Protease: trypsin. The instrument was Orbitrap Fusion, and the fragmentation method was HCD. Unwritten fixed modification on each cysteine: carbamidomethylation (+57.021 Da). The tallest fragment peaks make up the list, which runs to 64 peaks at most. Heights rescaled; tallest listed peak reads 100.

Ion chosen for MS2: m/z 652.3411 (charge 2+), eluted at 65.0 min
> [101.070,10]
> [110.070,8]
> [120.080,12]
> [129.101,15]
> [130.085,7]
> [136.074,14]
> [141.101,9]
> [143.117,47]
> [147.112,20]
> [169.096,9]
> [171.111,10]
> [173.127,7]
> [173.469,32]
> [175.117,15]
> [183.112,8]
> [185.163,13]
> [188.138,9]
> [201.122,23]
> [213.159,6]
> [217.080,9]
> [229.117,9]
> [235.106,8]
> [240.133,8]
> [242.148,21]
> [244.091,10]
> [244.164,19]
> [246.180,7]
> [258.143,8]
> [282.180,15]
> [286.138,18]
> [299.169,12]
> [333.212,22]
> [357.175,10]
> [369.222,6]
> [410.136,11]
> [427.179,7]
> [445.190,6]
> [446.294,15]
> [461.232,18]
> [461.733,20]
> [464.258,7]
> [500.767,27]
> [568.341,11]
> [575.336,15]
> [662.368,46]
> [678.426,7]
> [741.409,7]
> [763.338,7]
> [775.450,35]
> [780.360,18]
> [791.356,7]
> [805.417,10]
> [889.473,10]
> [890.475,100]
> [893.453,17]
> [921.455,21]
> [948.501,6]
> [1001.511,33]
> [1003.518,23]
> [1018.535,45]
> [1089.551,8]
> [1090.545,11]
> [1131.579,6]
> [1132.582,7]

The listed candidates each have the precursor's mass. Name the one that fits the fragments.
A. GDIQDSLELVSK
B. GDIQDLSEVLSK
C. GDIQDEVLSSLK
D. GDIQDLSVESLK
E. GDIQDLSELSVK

E

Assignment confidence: 0.99
Interpreted peaks: imm(Q) (101.070), y1-18 (129.101), y1-17 (130.085), y1 (147.112), y2 (246.180), a3 (258.143), b3 (286.138), y3 (333.212), int DIQ (357.175), int DLSE (445.190), y4 (446.294), y9-18^2+ (500.767), y5 (575.336), y6 (662.368), y7 (775.450), y8 (890.475), y9-17 (1001.511), y9 (1018.535)